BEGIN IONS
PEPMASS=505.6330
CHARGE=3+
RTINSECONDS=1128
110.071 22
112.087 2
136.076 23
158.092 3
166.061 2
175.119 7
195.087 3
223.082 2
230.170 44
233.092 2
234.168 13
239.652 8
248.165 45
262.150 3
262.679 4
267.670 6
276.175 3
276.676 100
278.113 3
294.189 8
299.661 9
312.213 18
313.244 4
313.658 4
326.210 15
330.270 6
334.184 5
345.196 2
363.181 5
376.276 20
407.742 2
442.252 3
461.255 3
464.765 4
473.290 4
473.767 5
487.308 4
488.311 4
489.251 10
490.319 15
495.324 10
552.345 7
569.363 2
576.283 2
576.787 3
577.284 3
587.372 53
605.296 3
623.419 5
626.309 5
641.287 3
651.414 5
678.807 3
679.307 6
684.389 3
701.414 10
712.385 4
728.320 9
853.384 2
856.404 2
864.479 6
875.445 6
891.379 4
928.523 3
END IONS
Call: [TMT6plex]-KHGVYNPNK[TMT6plex] 85% / K[TMT6plex]HGVYNPNK[TMT6plex] 10%
Formula: C63[13C]8H113N17[15N]2O17
Monoisotopic mass: 1513.8771 Da
Error: +0.1 ppm
Share of listed intensity explained: 72%
Backbone bonds with an ion: 7 of 8
Neutral mass: 1513.877 Da
Order not shown by the fragments: K1-H2
Matched peaks, taking the likeliest candidate:
ion	m/z
b3(2+)	276.68
y3	587.37
b2(2+)	248.17
whole tag	230.17
immonium Y	136.08
immonium H	110.07
y1	376.28
y2	490.32
b4(2+)	326.21
y4	701.41
b2	495.32
b2-NH3(2+)	239.65
y3(2+)	294.19
b3	552.35
a1	330.27
y5	864.48
b3-H2O(2+)	267.67
b4	651.41
a4	623.42
y6-NH3(2+)	473.77
y2-NH3	473.29
b6(2+)	464.77
y4-NH3	684.39
b6	928.52
int. YN	278.11
int. HG	195.09
y3-H2O	569.36
b5(2+)	407.74

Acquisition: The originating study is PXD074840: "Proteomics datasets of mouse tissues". Sample: Mus musculus. Sample details: strain: C57BL/6N; sex: male and female mixed in TMT set. Enzymatic digestion was performed using trypsin. Instrument = Orbitrap Exploris 240; fragmentation = HCD.